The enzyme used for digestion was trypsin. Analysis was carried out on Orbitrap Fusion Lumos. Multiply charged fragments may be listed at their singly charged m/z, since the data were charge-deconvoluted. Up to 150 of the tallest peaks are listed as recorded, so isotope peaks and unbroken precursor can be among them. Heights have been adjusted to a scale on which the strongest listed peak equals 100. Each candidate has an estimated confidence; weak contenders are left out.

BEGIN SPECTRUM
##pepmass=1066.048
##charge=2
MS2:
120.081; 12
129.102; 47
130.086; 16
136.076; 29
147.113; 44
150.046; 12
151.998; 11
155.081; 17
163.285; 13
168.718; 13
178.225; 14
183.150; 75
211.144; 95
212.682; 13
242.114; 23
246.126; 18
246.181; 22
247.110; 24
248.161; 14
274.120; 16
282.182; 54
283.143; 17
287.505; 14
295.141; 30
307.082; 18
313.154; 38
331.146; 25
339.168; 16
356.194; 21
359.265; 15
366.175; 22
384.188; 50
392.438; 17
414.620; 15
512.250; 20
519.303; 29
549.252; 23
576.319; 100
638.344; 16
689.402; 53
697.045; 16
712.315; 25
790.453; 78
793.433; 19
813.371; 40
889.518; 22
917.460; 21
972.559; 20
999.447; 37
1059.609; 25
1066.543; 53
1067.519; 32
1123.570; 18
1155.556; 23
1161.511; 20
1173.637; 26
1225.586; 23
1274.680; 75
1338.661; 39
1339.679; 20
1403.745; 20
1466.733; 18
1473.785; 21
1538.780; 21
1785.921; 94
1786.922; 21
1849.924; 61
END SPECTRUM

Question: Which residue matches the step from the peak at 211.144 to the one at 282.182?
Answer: The distance between the peaks is 71.038, which fits the residue mass of alanine (A), 71.037.

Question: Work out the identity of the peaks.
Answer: y1-H2O 129.102, y1-NH3 130.086, y1 147.113, internal PG 155.081, a2 183.150, b2 211.144, internal PGS 242.114, internal C(+57.02)L-CO 246.126, y2 246.181, internal M(+15.99)V 247.110, internal C(+57.02)L 274.120, b3 282.182, internal APGS 313.154, internal LGC(+57.02) 331.146, y3 359.265, internal PGSAA 384.188, internal PGSAAQ 512.250, y4 519.303, y5 576.319, y6 689.402, y7 790.453, y8 889.518, y9-CH4SO 972.559, y11-CH4SO 1173.637, y12-CH4SO 1274.680, y12 1338.661, y13 1466.733, y18-CH4SO 1785.921, y18-CH4SO iso1 1786.922, y18 1849.924

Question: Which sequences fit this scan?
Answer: PLAPGSAAQTNSM(+15.99)VTLGC(+57.02)LVK (prob. 99%)

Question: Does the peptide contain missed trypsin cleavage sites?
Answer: There are none.

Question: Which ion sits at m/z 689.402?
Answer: m/z 689.402, ion y6, the last 6 residues (LGCLVK), charge 1+.

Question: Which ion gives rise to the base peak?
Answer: Peak m/z 576.319 -> y5: the last 5 residues (GCLVK), charge 1+.

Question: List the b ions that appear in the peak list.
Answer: b2 and b3.